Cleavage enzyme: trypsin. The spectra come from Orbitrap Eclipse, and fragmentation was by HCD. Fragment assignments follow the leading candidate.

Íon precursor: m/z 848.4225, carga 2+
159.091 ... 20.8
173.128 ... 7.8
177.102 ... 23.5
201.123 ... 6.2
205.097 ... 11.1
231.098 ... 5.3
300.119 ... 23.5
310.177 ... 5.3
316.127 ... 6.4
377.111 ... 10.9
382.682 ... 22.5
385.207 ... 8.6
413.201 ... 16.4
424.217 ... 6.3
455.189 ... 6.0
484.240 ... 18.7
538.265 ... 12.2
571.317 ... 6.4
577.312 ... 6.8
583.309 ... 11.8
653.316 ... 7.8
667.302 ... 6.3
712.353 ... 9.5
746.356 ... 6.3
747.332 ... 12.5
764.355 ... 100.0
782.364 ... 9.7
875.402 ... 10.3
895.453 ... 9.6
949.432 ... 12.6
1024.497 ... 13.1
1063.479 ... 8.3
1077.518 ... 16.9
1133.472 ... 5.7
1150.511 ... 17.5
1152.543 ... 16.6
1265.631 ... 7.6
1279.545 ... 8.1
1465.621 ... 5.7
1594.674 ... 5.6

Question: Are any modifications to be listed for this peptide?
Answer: None.

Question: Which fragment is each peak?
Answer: 653.316 = y5, 782.364 = y6, 895.453 = y7, 1024.497 = y8, 1152.543 = y9, 1265.631 = y10, 201.123 = b2, 764.355 = y6-H2O, 413.201 = b4-H2O, 173.128 = a2

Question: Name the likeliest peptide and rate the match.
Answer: SLTELQELESVYER (99%)

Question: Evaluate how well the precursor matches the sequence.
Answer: m/z (calc) = 848.4254; error = -3.4 ppm.

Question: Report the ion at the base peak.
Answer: Peak at m/z 764.355, assigned y6-H2O: the last 6 residues (ESVYER), charge 1+ after loss of water.

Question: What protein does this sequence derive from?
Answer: Conserved oligomeric Golgi complex subunit 4 (Cog4, G3HAF3), residues 35 to 48.